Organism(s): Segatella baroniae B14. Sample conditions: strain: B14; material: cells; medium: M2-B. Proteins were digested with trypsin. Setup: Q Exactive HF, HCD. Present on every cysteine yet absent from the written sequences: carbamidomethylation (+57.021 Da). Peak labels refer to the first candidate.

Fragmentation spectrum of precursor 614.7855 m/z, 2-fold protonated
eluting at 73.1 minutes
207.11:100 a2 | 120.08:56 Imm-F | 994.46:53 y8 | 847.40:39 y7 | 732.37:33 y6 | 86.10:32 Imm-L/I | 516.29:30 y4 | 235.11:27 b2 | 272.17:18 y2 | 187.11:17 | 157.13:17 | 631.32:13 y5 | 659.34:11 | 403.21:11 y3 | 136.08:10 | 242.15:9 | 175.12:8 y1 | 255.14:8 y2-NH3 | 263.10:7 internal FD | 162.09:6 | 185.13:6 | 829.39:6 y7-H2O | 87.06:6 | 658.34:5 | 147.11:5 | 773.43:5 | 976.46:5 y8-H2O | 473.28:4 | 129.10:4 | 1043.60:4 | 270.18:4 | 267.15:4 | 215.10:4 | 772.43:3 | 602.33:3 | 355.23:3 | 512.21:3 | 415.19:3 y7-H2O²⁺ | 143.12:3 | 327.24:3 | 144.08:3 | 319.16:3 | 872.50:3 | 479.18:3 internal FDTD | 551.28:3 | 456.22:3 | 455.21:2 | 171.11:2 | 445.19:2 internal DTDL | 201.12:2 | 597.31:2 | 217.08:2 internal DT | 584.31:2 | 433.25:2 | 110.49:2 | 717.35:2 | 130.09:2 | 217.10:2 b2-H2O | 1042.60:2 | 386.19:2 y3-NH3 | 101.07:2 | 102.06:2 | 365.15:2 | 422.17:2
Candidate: SFFDTDLMPR
Confidence: very high, 99%
Mods: none
Error: -2.4 ppm
Intensity explained: 72%
Bond coverage: 8 of 9
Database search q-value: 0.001
Protein: Small heat shock protein (hsp20, D8DTJ5)
Residues: 20-29
Neutral mass: 1227.556 Da
Cleavage: one end was not made by the enzyme
Residues the ladder does not order: S1-F2